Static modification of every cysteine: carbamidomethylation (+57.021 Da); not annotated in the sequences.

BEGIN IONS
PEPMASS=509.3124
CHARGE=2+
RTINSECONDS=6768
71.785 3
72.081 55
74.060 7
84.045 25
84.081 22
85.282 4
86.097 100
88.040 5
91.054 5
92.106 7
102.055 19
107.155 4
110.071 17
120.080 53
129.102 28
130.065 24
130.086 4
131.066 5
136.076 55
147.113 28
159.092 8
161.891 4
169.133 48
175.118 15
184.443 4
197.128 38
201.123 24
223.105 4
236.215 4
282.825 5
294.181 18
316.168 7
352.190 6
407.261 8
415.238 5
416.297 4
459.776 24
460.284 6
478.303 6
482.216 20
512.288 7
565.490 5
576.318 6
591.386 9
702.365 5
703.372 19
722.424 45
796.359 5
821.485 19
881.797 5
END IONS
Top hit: VPVMLALFK
Match confidence: 99%
Theoretical neutral mass: 1016.6093 Da | Mass error: +1.0 ppm | Intensity explained: 61% | Bond coverage: 8 of 8 | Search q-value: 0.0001 | Protein match: SEL1 (MEDL_1720, A0A8S3PQL9) | Species: Mytilus edulis | Precursor neutral mass: 1016.610 Da
Assigned peaks: 72.081: imm(V); 84.081: imm(K-NH3); 86.097: imm(L/I); 120.080: imm(F); 129.102: y1-H2O; 130.086: y1-NH3; 147.113: y1; 169.133: a2; 197.128: b2; 294.181: y2; 316.168: int MLA; 407.261: y3; 415.238: int VMLA; 459.776: y8 2+; 478.303: y4; 512.288: int PVMLA; 591.386: y5; 722.424: y6; 821.485: y7

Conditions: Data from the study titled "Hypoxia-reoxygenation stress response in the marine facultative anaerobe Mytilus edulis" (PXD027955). The sample originates from Mytilus edulis. The study tests how isolated mitochondria of the blue mussel respond to acute hypoxia-reoxygenation stress (10 min anoxia then 15 min reoxygenation) compared with normoxic controls. Enriched mitochondrial phosphoproteins were analysed by label-free LC-MS/MS in five biological replicates per condition. The sample: material: digestive gland mitochondria; extract: phosphoprotein enrichment; treatment: hypoxia-reoxygenation (10 min anoxia, 15 min reoxygenation). Cleaved with trypsin. Tandem mass spectra were obtained on Q Exactive.